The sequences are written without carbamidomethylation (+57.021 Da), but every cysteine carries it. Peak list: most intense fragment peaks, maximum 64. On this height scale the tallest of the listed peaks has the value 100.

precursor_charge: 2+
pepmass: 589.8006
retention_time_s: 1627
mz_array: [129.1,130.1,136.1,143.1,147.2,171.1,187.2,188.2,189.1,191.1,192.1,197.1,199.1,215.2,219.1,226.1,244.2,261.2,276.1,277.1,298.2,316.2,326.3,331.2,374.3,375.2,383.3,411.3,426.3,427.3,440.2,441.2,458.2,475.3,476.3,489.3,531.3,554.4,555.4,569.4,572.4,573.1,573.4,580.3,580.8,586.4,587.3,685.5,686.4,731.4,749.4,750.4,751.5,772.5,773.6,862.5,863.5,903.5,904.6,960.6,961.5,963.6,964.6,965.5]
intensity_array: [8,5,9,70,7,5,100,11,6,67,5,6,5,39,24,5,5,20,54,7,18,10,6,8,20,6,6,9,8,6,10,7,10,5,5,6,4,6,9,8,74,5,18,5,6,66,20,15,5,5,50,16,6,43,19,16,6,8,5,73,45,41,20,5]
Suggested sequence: SMGMSLPTLNK, probability 0.99
Calculated monoisotopic mass: 1177.5835 Da | Matched intensity: 44% | Bonds covered: 9 of 10 | Source protein: ParB-like partition protein (Nmar_1331, A9A2I8) | Protein positions: 136-146 | Protein's organism: Nitrosopumilus maritimus | Order not fixed by the main ion series: S1-M2
What each peak is: [(129.1, "y1-H2O"), (147.2, "y1"), (191.1, "a2"), (219.1, "b2"), (244.2, "y2-NH3"), (261.2, "y2"), (276.1, "b3"), (374.3, "y3"), (375.2, "y3 M+1"), (475.3, "y4"), (476.3, "b5-H2O"), (554.4, "y5-H2O"), (555.4, "y5-NH3"), (572.4, "y5"), (580.8, "precursor-H2O++"), (685.5, "y6"), (772.5, "y7"), (773.6, "y7 M+1"), (903.5, "y8"), (904.6, "y8 M+1"), (960.6, "y9"), (961.5, "y9 M+1")]

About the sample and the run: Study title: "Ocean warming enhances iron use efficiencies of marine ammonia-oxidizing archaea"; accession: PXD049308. This one is from Nitrosopumilus maritimus SCM1. Digested with trypsin. What were the spectra measured on? Orbitrap Fusion. Fragments were measured at unit resolution, so match them within 0.5 m/z.